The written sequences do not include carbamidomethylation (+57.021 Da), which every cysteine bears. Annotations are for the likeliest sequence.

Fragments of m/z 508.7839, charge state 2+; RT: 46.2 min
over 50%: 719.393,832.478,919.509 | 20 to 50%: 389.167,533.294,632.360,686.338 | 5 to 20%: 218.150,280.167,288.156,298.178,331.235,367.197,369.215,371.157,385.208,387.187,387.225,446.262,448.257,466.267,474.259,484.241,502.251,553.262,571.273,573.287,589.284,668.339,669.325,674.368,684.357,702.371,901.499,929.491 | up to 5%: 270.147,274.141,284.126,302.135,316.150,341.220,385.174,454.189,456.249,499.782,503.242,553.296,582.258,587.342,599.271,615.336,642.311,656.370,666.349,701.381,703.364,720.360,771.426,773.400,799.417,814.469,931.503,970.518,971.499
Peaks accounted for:
- y2 +AK, 218.15
- y3 +I, 331.24
- y4 +D, 446.26
- y5 +S, 533.29
- y6 +V, 632.36
- y7 +S, 719.39
- y8 +L, 832.48
- y9 +S, 919.51
- b3 +PSL, 298.18
- b4 +S, 385.21
- b7 +VSD, 686.34
- b8 +I, 799.42
- y6-NH3, 615.34
- y7-H2O, 701.38
- y7-NH3, 702.37
- y8-H2O, 814.47
- y9-H2O, 901.50
- b3-H2O, 280.17
- b4-H2O, 367.20
- b5-H2O, 466.27
- b6-H2O, 553.30
- a8, 771.43
- parent-H2O++, 499.78
- int(SLS-H2O), 270.15
- int(SVS), 274.14
- int(VSD-H2O), 284.13
- int(SLS), 288.16
- int(VSD), 302.14
- int(SDI), 316.15
- int(SDIA), 387.19
- int(SLSV), 387.23
- int(SVSD), 389.17
Sequence: PSLSVSDIAK, 0.99
PTMs: none
Formula: C44H77N11O16
Calculated monoisotopic mass: 1015.5550 Da
Explained intensity: 73%
Cleavages seen: 8 of 9
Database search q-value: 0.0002
Precursor neutral mass: 1015.553 Da

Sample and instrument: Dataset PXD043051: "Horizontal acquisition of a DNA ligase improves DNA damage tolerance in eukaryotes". Species sampled: Adineta vaga. Conditions of this sample: material: whole animal soluble protein extract. Proteolysis: trypsin. Data acquired on timsTOF Pro.